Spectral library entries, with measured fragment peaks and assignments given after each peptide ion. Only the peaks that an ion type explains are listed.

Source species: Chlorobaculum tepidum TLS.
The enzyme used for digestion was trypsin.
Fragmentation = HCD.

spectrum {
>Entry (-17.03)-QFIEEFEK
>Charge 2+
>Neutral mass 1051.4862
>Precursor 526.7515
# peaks
215.139 = 18 int. IE-CO / 231.099 = 8 int. EE-CO / 231.113 = 55 a2+ / 241.081 = 10 int. EE-H2O / 243.134 = 26 int. IE / 249.123 = 8 int. EF-CO / 258.145 = 28 y2-H2O+ / 259.092 = 21 int. EE /
259.108 = 15 b2+ / 276.155 = 23 y2+ / 277.118 = 14 int. EF / 344.197 = 13 a3+ / 372.194 = 9 b3+ / 388.150 = 9 int. EEF-H2O / 406.161 = 9 int. EEF / 423.224 = 41 y3+ /
534.256 = 20 y4-H2O+ / 552.267 = 51 y4+ / 663.299 = 38 y5-H2O+ / 681.309 = 100 y5+ / 794.391 = 19 y6+
}
Confidence in the match: 0.99

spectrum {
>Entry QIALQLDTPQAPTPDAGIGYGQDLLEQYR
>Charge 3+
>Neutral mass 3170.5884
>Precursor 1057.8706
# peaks
185.129 = 9 int. IA / 213.087 = 18 int. PD / 214.154 = 16 a2+ / 226.118 = 31 int. PQ / 242.150 = 35 b2+ / 284.124 = 25 int. PDA / 295.176 = 10 b3-H2O+ / 296.161 = 11 b3-NH3+ /
297.156 = 24 int. PQA / 301.115 = 10 int. GQD / 313.188 = 31 b3+ / 321.155 = 11 y2-NH3+ / 338.183 = 14 y2+ / 341.145 = 21 int. PDAG / 357.178 = 11 int. QLD / 409.245 = 13 b4-NH3+ /
426.270 = 12 b4+ / 466.240 = 25 y3+ / 511.254 = 9 int. PDAGIG / 595.284 = 27 y4+ / 708.368 = 24 y5+ / 821.451 = 47 y6+ / 865.471 = 25 b8-H2O+ / 866.459 = 11 b8-NH3+ /
936.476 = 29 y7+ / 1064.539 = 13 y8+ / 1121.558 = 64 y9+ / 1284.616 = 17 y10+ / 1285.617 = 18 y10+ isotope / 1341.642 = 100 y11+ / 1454.719 = 14 y12+ / 1511.752 = 25 y13+ /
1794.857 = 15 y16+ / 1795.870 = 25 y16+ isotope
}
Confidence in the match: 0.99

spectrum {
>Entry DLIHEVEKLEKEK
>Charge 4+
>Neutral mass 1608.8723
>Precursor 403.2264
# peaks
201.123 = 100 a2+ / 229.118 = 10 b2+ / 240.134 = 34 b4++ / 258.145 = 25 y2-H2O+ / 276.155 = 11 y2+ / 323.692 = 8 y5++ / 366.177 = 10 int. HEV / 380.193 = 9 int. IHE /
423.566 = 18 y10+++ / 461.263 = 10 y11+++ / 495.222 = 8 int. HEVE / 515.283 = 8 y4-H2O+ / 533.294 = 13 y4+ / 566.318 = 9 y9++ / 634.845 = 15 y10++ / 646.377 = 26 y5+ /
774.470 = 8 y6+
}
Confidence in the match: 0.99

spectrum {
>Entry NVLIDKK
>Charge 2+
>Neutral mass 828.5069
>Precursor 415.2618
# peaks
186.124 = 100 a2+ / 197.092 = 4 b2-NH3+ / 214.119 = 24 b2+ / 257.198 = 6 y2-H2O+ / 275.208 = 35 y2+ / 327.204 = 6 b3+ / 342.202 = 5 int. LID / 372.224 = 6 y3-H2O+ /
390.235 = 15 y3+ / 485.306 = 4 y4-H2O+ / 503.319 = 17 y4+ / 616.402 = 42 y5+
}
Confidence in the match: 0.99

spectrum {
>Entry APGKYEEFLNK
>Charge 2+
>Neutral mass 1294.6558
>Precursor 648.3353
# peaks
186.123 = 41 int. GK / 198.124 = 7 a3+ / 208.108 = 8 b3-H2O+ / 226.118 = 60 b3+ / 243.145 = 13 y2-H2O+ / 244.129 = 27 y2-NH3+ / 261.156 = 100 y2+ / 277.117 = 7 int. EF /
283.176 = 67 int. PGK / 293.113 = 12 int. YE / 354.214 = 14 b4+ / 374.240 = 25 y3+ / 406.162 = 7 int. EEF / 422.156 = 20 int. YEE / 446.239 = 17 int. PGKY / 499.270 = 7 b5-H2O+ /
517.279 = 14 b5+ / 521.308 = 26 y4+ / 535.782 = 12 y8++ / 564.291 = 18 y9++ / 569.225 = 11 int. YEEF / 575.283 = 13 b10++ / 612.817 = 71 y10++ / 646.320 = 9 b6+ /
650.352 = 21 y5+ / 704.324 = 15 int. PGKYEE / 775.360 = 15 b7+ / 779.393 = 34 y6+ / 922.430 = 30 b8+ / 942.456 = 71 y7+ / 1007.514 = 9 a9+ / 1035.516 = 18 b9+ /
1070.550 = 18 y8+ / 1127.572 = 52 y9+ / 1149.558 = 8 b10+
}
Confidence in the match: 0.99

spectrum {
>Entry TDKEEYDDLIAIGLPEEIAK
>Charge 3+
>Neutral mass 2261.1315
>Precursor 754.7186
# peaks
185.128 = 9 int. IA / 199.108 = 5 int. PE-CO / 218.150 = 10 y2+ / 227.102 = 16 int. PE / 229.118 = 4 int. DL / 242.150 = 9 int. AIG / 244.128 = 5 int. DK / 331.233 = 11 y3+ /
343.689 = 11 y6++ / 345.175 = 3 b3+ / 356.145 = 38 int. PEE / 460.276 = 12 y4+ / 469.229 = 23 int. LPEE / 498.693 = 13 b8++ / 507.205 = 4 int. YDDL / 540.266 = 13 int. PEEIA /
555.237 = 5 b9++ / 603.263 = 10 b5+ / 686.371 = 100 y6+ / 748.317 = 4 b6-H2O+ / 766.326 = 6 b6+ / 799.456 = 14 y7+ / 856.476 = 91 y8+ / 881.352 = 9 b7+ /
969.559 = 27 y9+ / 978.366 = 6 b8-H2O+ / 996.378 = 46 b8+ / 1040.597 = 30 y10+ / 1081.468 = 4 a9+ / 1091.450 = 12 b9-H2O+ / 1109.461 = 63 b9+ / 1153.684 = 5 y11+ /
1222.540 = 5 b10+ / 1293.580 = 13 b11+
}
Confidence in the match: 0.99